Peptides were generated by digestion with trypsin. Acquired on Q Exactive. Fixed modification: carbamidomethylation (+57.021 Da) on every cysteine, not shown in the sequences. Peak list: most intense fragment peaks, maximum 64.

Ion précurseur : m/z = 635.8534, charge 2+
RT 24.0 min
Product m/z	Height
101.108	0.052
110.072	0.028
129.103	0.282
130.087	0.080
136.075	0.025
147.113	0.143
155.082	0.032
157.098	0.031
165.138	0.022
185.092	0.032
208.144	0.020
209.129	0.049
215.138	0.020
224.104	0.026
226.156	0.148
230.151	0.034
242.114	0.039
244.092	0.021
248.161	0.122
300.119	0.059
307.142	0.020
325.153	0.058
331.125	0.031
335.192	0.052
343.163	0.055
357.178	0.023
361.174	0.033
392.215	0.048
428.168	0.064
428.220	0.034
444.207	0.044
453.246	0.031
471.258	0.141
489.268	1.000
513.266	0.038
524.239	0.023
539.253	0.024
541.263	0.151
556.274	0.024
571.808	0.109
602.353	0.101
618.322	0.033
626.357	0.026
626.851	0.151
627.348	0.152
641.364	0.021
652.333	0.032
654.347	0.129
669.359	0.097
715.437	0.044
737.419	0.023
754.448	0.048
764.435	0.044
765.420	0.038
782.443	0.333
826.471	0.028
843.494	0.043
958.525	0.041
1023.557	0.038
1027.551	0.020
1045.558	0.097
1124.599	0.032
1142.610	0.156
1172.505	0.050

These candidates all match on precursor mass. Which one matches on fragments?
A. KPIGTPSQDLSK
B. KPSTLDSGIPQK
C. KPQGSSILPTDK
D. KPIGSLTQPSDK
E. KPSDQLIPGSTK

KPSDQLIPGSTK, choice E. Matched fragment ions of the b and y series: 6 for A, 7 for B, 6 for C, 6 for D and 19 for E.

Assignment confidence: almost certain, 99%
Ions assigned: 101.108: a1+; 129.103: y1-H2O+; 130.087: y1-NH3+; 147.113: y1+; 155.082: internal PG; 157.098: internal PS-CO; 185.092: internal PS; 208.144: b2-H2O+; 209.129: b2-NH3+; 224.104: internal PGS-H2O; 226.156: b2+; 230.151: y2-H2O+; 242.114: internal PGS; 244.092: internal DQ; 248.161: y2+; 300.119: internal PSD; 331.125: internal SDQ; 335.192: y3+; 343.163: internal PGST; 357.178: internal DQL; 392.215: y4+; 428.220: b4+; 444.207: internal SDQL; 471.258: y5-H2O+; 489.268: y5+; 539.253: b5-NH3+; 541.263: internal PSDQL; 556.274: b5+; 571.808: y11++; 602.353: y6+; 626.851: p-H2O++; 627.348: p-NH3++; 641.364: a6+; 652.333: b6-NH3+; 654.347: internal PSDQLI; 669.359: b6+; 715.437: y7+; 754.448: a7+; 764.435: b7-H2O+; 765.420: b7-NH3+; 782.443: b7+; 826.471: y8-NH3+; 843.494: y8+; 958.525: y9+; 1023.557: b10+; 1027.551: y10-H2O+; 1045.558: y10+; 1124.599: b11+; 1142.610: y11+